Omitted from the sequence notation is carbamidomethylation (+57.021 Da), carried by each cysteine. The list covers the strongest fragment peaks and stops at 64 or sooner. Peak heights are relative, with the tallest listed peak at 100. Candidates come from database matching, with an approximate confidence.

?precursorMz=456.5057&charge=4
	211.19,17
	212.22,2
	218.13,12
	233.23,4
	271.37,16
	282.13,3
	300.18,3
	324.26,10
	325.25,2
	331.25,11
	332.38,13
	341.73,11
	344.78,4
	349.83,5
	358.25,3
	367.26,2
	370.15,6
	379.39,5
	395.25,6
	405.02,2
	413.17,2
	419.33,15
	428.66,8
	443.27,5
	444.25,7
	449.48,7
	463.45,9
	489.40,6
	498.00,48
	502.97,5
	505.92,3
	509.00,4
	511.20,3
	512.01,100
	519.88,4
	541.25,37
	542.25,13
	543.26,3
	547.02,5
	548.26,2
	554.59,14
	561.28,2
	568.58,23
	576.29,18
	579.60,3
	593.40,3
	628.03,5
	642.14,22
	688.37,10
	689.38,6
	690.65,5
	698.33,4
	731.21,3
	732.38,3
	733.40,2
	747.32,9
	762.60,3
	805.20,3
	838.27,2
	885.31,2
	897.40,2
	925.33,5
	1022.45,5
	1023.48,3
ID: PSDFQRPGHIFPLIAK (confidence 0.99)
Modified residues: none
Theoretical neutral mass: 1821.9890 Da
Precursor error: +2.6 ppm
Intensity explained: 62%
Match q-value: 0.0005
From protein: Riboflavin biosynthesis protein RibBA (ribBA, P17620)
Protein positions: 116-131
Taxon: Bacillus subtilis
Cleavage: one end was not made by the enzyme
Assignments:
218.13	y2
271.37	y5(2+)
282.13	b3-18
300.18	b3
331.25	y3
341.73	b9(3+)
443.27	b8(2+)
444.25	y4
498.00	y9(2+)
512.01	b9(2+)
541.25	y5
542.25	y5+i
568.58	b10(2+)
576.29	y15(3+)
642.14	b11(2+)
688.37	y6
731.21	b6
747.32	b13(2+)
885.31	b8
1022.45	b9
1023.48	b9+i

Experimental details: The sample analysed here came from Bacillus subtilis subsp. subtilis NCIB 3610 = ATCC 6051 = DSM 10. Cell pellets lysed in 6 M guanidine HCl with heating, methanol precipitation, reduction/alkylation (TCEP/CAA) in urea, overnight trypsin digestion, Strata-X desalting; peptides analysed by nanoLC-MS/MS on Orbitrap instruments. The sample: strain: NCIB 3610; material: pellicle biofilm cells; time: 32 h. Protein cleavage by trypsin. The fragmentation method was HCD. Low-resolution MS/MS; allow 0.5 m/z on fragment masses.